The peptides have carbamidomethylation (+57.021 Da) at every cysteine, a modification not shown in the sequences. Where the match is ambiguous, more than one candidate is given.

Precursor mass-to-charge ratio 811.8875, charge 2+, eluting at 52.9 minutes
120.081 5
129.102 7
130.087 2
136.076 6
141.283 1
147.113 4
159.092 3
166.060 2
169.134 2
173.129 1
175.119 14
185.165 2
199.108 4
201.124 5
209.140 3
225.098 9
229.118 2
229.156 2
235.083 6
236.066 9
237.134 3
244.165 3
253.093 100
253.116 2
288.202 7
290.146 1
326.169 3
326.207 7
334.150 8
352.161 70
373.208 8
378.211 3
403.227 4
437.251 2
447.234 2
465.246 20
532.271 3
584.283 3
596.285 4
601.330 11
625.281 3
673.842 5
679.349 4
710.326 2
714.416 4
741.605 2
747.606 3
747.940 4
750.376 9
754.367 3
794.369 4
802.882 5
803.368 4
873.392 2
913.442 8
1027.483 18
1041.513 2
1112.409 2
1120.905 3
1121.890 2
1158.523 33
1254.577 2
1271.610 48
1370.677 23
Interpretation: DHVLMNYAFEIDR, probability 0.99
Calculated mass: 1621.7559 Da | Mass error: +2.8 ppm | Bond coverage: 11 of 12 | Protein match: PPPDE domain-containing protein (PSYICH_LOCUS9879, A0A9P0GHG8) | Location: 363-375 | Observed mass: 1621.760 Da | Residues the ladder does not order: A8-F9
Explained peaks:
- 120.081: immonium F
- 136.076: immonium Y
- 175.119: y1
- 201.124: internal ID-CO
- 209.140: internal HV-CO
- 225.098: a2
- 229.118: internal ID
- 235.083: b2-H2O
- 237.134: internal HV
- 253.093: b2
- 290.146: y2
- 334.150: b3-H2O
- 352.161: b3
- 403.227: y3
- 437.251: a4
- 447.234: b4-H2O
- 465.246: b4
- 532.271: y4
- 596.285: b5
- 710.326: b6
- 750.376: y6
- 754.367: y12^2+
- 802.882: precursor-H2O^2+
- 803.368: precursor-NH3^2+
- 873.392: b7
- 913.442: y7
- 1027.483: y8
- 1158.523: y9
- 1254.577: y10-NH3
- 1271.610: y10
- 1370.677: y11

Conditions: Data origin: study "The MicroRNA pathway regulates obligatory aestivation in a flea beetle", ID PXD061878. The sample under study is from Psylliodes chrysocephalus. Sample details: material: whole body, adult females (pool of 4). Proteins were subjected to digestion with trypsin. The spectra come from Q Exactive, and fragmentation was by HCD.